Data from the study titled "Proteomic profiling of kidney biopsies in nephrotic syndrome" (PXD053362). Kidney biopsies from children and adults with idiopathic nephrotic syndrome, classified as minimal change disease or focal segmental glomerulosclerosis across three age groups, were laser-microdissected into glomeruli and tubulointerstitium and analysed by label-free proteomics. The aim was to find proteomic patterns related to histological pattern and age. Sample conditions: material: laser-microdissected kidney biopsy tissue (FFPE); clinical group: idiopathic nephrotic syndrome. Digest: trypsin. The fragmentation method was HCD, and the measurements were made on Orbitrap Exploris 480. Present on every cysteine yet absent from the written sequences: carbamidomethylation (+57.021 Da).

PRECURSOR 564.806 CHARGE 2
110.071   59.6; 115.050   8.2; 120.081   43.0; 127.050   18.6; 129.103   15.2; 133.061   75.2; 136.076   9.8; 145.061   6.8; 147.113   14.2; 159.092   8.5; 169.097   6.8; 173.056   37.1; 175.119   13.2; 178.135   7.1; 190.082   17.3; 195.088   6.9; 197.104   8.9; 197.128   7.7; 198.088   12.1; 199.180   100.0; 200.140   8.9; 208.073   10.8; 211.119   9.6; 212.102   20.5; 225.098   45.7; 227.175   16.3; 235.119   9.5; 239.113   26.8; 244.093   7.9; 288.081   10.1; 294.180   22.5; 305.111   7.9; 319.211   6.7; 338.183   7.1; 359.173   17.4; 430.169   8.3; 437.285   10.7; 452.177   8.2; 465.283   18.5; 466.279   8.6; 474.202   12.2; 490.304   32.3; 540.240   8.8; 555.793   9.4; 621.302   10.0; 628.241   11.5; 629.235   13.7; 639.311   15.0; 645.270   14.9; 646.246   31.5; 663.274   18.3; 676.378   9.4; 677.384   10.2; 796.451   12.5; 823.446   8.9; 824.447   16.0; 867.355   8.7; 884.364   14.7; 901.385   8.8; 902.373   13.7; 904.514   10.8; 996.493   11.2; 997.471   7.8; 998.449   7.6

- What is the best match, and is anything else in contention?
  #1 SHTDVVPVFK (very strong)

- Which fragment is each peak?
  y1 (147.11), y2 (294.18), y4 (490.30), y8 (904.51), b2 (225.10), b5 (540.24), b6 (639.31), y1-H2O (129.10), b6-H2O (621.30), a2 (197.10), precursor-H2O++ (555.79), imm H (110.07), imm F (120.08)

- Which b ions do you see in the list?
  b2, b5 and b6.